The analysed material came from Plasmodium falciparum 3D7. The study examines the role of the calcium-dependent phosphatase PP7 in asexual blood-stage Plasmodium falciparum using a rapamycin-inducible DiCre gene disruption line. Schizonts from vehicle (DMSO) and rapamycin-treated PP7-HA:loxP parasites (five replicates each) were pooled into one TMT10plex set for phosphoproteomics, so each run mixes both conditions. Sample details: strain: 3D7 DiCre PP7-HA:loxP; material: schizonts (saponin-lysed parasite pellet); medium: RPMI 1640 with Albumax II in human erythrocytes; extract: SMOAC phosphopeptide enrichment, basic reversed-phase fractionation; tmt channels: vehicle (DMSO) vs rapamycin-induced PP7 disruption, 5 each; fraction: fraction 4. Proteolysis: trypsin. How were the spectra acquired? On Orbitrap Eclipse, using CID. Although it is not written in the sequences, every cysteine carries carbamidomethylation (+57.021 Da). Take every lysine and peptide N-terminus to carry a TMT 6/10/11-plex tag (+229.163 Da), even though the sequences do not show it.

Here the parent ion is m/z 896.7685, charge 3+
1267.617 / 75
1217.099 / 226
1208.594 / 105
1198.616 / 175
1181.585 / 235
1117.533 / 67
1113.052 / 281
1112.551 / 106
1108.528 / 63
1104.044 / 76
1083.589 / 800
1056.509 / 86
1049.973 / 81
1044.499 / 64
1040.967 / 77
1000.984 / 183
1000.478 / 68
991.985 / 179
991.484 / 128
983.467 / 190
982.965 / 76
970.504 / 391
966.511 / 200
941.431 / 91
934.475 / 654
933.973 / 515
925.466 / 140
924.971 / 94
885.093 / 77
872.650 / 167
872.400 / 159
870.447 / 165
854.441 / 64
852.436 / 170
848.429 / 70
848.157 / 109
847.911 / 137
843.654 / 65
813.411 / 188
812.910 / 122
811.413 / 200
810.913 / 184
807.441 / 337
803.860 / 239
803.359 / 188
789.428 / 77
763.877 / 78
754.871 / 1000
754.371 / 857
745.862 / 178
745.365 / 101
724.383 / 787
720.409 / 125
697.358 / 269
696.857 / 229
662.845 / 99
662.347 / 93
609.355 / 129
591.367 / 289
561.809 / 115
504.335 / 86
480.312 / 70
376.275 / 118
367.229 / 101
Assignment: HLEDLERSNS[Phospho]DIYSESQK
Certainty: 0.95
Also possible: none
Modifications: phosphorylation on S10
Chemical formula: C105[13C]8H181N28[15N]2O43P
Calculated mass: 2687.2845 Da
Precursor mass error: -0.3 ppm
Cleavages seen: 15 of 17
Source protein: Glideosome-associated protein 45 (GAP45, Q8I5I8)
Species: Plasmodium falciparum
Stretches of unproven order: L5-E6, S8-N9
Peak identities:
m/z 367.229: b(1)
m/z 376.275: y(1)
m/z 480.312: b(2)
m/z 504.335: y(2)
m/z 561.809: b(7)²⁺
m/z 591.367: y(3)
m/z 609.355: b(3)
m/z 662.347: b(9)²⁺
m/z 662.845: b(9)²⁺+i
m/z 696.857: b(10)-H3PO4²⁺
m/z 697.358: b(10)-H3PO4²⁺+i
m/z 720.409: y(4)
m/z 724.383: b(4)
m/z 754.371: b(11)-H3PO4²⁺
m/z 754.871: b(11)-H3PO4²⁺+i
m/z 789.428: y(5)-H2O
m/z 803.359: b(11)²⁺
m/z 803.860: b(11)²⁺+i
m/z 807.441: y(5)
m/z 810.913: b(12)-H3PO4²⁺
m/z 811.413: b(12)-H3PO4²⁺+i
m/z 812.910: y(12)-H3PO4²⁺
m/z 813.411: y(12)-H3PO4²⁺+i
m/z 933.973: y(14)-H3PO4²⁺
m/z 934.475: y(14)-H3PO4²⁺+i
m/z 941.431: b(13)²⁺
m/z 966.511: b(6)
m/z 970.504: y(6)
m/z 982.965: y(14)²⁺
m/z 991.484: y(15)-H3PO4²⁺
m/z 991.985: y(15)-H3PO4²⁺+i
m/z 1000.478: b(15)-H3PO4²⁺
m/z 1040.967: b(15)-NH3²⁺
m/z 1083.589: y(7)
m/z 1112.551: y(17)-H3PO4²⁺
m/z 1181.585: y(8)-NH3
m/z 1198.616: y(8)